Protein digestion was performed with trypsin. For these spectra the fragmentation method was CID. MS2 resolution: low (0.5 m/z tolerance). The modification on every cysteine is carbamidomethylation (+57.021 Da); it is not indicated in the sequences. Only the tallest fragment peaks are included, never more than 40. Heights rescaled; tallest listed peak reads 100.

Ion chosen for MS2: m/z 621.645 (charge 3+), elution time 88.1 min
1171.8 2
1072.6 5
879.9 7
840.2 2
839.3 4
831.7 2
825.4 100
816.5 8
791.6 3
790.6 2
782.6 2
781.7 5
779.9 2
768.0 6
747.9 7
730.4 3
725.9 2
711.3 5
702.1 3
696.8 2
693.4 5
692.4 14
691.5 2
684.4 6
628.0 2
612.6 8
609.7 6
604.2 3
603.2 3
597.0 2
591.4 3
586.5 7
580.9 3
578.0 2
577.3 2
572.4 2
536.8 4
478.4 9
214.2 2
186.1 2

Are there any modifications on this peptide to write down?
Yes, record a heavy SILAC label on K6 and a heavy SILAC label on K15.

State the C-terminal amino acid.
That is lysine (K).

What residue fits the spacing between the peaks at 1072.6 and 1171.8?
A difference of 99.2 is observed; it matches valine (V), residue mass 99.1.

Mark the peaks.
ion	m/z
y3 +YCK[Label:13C(6)15N(2)]	478.4
y4 +I	591.4
y5 +T	692.4
y6 +V	791.6
y12 2+	768.0
y13 2+ +D	825.4
b2 +NV	214.2
b9	1072.6
b9 2+	536.8
b10 +V	1171.8
b10 2+	586.5
y13-H2O 2+	816.5
b11-H2O 2+	628.0
b12-H2O 2+	684.4
a2	186.1

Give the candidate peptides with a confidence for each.
NVDLSK[Label:13C(6)15N(2)]YDEVTIYCK[Label:13C(6)15N(2)]
Est. probability: 99%
Competing matches: n/a

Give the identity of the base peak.
The peak at m/z 825.4 is assigned to y13 2+, which represents the last 13 residues (DLSKYDEVTIYCK), charge 2+.

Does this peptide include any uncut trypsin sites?
None present.

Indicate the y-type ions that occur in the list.
y3, y4, y5, y6, y12 and y13.